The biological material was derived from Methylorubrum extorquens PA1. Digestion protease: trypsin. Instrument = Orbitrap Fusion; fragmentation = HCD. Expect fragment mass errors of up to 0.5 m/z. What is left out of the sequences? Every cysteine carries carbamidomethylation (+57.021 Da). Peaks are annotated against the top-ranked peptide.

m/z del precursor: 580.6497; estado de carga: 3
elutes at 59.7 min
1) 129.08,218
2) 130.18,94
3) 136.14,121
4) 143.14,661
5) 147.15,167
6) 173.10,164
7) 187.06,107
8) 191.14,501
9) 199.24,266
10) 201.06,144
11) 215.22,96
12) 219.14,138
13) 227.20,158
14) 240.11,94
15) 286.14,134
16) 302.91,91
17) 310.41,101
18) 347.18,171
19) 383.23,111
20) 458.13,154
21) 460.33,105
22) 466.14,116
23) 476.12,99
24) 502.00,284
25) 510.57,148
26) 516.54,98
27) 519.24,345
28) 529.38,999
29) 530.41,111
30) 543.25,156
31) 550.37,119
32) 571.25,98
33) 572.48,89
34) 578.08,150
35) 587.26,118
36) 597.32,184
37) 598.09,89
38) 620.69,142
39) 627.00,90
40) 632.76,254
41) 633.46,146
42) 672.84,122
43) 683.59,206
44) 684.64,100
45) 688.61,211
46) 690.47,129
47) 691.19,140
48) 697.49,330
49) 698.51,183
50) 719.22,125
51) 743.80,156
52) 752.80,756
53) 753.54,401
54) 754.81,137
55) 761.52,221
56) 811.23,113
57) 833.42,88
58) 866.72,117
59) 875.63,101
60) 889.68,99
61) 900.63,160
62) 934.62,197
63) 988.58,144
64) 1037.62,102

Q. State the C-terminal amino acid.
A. Lysine [K].

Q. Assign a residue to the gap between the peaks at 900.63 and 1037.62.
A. That is a gap of 136.99, so it matches histidine (H) (residue mass 137.06).

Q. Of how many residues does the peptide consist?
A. Number of residues: 16.

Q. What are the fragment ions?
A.
| m/z | ion |
|---|---|
| 147.15 | y1 +K |
| 460.33 | y4 +LTV |
| 900.63 | y8 |
| 1037.62 | y9 +H |
| 519.24 | y9(2+) |
| 597.32 | y11(2+) +GV |
| 761.52 | y14(2+) +QEA |
| 219.14 | b2 +SM |
| 476.12 | b4 +QE |
| 201.06 | b2-H2O |
| 458.13 | b4-H2O |
| 529.38 | b5-H2O |
| 587.26 | b6-NH3 |
| 191.14 | a2 |
| 347.18 | y3 or b3 |
| 688.61 | b13-H2O(2+) or y13-H2O(2+) |
| 697.49 | y13(2+) or b13(2+) |
| 530.41 | b5-H2O M+1 |

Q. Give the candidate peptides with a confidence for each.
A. SMQEAGVHEVVLLTVK 99%

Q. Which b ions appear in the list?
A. b2 and b4.

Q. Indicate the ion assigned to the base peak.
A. Ion b5-H2O is the peak at m/z 529.38: the first 5 residues (SMQEA), charge 1+ after loss of water.

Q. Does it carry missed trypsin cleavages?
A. Missed cleavages: none.

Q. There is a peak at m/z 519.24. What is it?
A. The signal at m/z 519.24 is annotated y9(2+): the last 9 residues (HEVVLLTVK), charge 2+.